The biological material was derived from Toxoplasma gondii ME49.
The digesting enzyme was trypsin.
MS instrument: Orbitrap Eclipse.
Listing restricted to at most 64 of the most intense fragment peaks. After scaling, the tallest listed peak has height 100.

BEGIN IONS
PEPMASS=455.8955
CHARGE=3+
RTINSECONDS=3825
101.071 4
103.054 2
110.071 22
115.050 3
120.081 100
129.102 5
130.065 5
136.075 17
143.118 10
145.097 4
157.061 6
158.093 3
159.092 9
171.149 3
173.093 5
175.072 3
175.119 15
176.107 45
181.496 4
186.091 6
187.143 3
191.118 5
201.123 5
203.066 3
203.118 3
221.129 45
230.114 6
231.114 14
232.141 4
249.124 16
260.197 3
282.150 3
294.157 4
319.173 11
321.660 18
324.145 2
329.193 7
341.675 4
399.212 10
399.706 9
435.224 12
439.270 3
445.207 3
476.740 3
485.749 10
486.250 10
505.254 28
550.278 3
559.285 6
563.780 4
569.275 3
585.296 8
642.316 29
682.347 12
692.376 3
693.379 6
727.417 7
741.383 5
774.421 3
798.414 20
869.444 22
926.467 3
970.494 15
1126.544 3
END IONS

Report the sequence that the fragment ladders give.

The neutral mass calculated from the precursor m/z 455.8955 and charge 3+ is 1364.665 Da.

Take water plus a proton (19.018) as the start and read the y series from the C-terminus:
y1 175.119: +156.101 = R
y2 232.141: +57.022 = G
y3 319.173: +87.032 = S
y4 505.254: +186.081 = W
y5 642.316: +137.062 = H
y6 741.383: +99.067 = V
y7 798.414: +57.031 = G
y8 869.444: +71.030 = A
y9 970.494: +101.050 = T
Gap from the last y ion to MH+: 395.18 = an open gap

These singly charged ions give only part of the sequence: [395.18]TAGVHWSGR.

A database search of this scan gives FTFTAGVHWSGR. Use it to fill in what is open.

395.18 Da is FTF, whose residues add up to 395.185.
Whole peptide: calculated 1364.663 Da, measured 1364.665.

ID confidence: 99%
Explained peaks:
mz,ion
110.071,imm(H)
120.081,imm(F)
145.097,internal TA-CO
158.093,y1-NH3
159.092,imm(W)
173.093,internal TA
175.119,y1
221.129,a2
230.114,internal TAG
231.114,b2-H2O
232.141,y2
249.124,b2
294.157,internal GVH
319.173,y3
321.660,y5++
324.145,internal HW
399.706,y7++
435.224,y8++
476.740,y9-H2O++
485.749,y9++
486.250,y9++ isotope
505.254,y4
550.278,y10-H2O++
559.285,y10++
642.316,y5
741.383,y6
798.414,y7
869.444,y8
970.494,y9